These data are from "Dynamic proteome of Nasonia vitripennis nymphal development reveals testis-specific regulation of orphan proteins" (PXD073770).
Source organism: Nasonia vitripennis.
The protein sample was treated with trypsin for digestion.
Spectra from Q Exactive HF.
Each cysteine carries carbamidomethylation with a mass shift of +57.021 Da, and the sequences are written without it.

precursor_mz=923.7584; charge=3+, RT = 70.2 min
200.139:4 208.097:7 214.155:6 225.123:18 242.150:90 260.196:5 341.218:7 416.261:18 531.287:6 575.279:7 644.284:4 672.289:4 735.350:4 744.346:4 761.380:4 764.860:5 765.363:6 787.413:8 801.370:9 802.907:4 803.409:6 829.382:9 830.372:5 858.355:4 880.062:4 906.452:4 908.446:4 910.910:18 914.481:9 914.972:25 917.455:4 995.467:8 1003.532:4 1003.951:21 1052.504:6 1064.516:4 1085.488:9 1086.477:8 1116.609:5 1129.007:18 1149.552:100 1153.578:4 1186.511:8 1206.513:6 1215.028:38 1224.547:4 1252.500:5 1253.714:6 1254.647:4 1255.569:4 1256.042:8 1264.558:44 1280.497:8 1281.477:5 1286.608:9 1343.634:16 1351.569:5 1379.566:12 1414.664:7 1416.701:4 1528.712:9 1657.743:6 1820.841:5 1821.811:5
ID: LQVGDSYWYENAGHPGSFTEDQLR (prob. 0.99)
Modifications: none; Chemical formula: C123H173N33O41; Precursor error: +2.4 ppm; Explained intensity: 73%; Backbone bonds with an ion: 19 of 23; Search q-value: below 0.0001; Observed mass: 2768.253 Da
Matched peaks:
214.155	a(2)
225.123	b(2)-NH3
242.150	b(2)
341.218	b(3)
416.261	y(3)
531.287	y(4)
575.279	y(10)^2+
744.346	y(6)-NH3
761.380	y(6)
764.860	y(14)^2+
765.363	y(14)^2+ 13C
829.382	y(15)^2+
908.446	y(7)
910.910	y(16)^2+
995.467	y(8)
1003.951	y(17)^2+
1052.504	y(9)
1085.488	y(18)^2+
1129.007	y(19)^2+
1149.552	y(10)
1186.511	y(20)^2+
1206.513	y(21)-NH3^2+
1215.028	y(21)^2+
1255.569	y(22)-H2O^2+
1256.042	y(22)-NH3^2+
1264.558	y(22)^2+
1286.608	y(11)
1343.634	y(12)
1414.664	y(13)
1528.712	y(14)
1657.743	y(15)
1820.841	y(16)